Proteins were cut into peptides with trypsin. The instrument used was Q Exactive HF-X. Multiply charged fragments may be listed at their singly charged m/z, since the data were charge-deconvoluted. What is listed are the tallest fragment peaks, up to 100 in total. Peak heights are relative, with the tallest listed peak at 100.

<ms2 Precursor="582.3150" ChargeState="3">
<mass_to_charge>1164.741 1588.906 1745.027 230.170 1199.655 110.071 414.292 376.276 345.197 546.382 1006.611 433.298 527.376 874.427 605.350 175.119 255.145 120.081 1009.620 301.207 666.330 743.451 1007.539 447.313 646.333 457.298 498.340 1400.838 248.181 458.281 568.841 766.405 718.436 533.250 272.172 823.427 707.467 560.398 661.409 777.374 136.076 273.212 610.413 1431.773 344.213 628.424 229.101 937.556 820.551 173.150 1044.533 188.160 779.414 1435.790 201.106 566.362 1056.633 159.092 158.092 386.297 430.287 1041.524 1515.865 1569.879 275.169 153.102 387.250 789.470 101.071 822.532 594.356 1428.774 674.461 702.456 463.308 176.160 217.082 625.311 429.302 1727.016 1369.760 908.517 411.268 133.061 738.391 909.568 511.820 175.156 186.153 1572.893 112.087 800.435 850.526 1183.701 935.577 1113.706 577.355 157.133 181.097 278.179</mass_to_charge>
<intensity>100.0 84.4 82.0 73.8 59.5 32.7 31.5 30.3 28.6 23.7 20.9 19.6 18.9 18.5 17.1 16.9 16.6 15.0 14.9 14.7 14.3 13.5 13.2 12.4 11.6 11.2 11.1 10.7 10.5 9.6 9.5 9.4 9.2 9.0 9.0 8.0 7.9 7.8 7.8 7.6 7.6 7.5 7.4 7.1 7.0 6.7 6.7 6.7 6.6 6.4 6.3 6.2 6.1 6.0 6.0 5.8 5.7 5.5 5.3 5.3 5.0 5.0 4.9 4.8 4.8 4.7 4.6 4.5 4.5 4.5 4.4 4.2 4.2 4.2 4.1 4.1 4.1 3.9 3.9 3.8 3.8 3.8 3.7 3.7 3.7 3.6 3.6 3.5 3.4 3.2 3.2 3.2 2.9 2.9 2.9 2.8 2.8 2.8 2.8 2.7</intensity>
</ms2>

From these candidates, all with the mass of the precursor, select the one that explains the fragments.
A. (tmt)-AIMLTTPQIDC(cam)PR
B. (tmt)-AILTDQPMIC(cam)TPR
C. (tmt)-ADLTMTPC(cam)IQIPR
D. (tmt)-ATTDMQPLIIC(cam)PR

Answer: B
Count the b and y ions that match: 5 for A, 12 for B, 3 for C and 3 for D.

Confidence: high
Fragment annotation: 101.071 (immonium Q); 112.087 (immonium R-NH3); 158.092 (y1-NH3); 175.119 (y1); 230.170 (tag ion); 255.145 (y2-NH3); 272.172 (y2); 273.212 (a1); 301.207 (b1); 386.297 (a2); 414.292 (b2); 527.376 (b3); 533.250 (y4); 610.413 (b4-H2O); 628.424 (b4); 646.333 (y5); 666.330 (y11++); 743.451 (b5); 777.374 (y6); 874.427 (y7)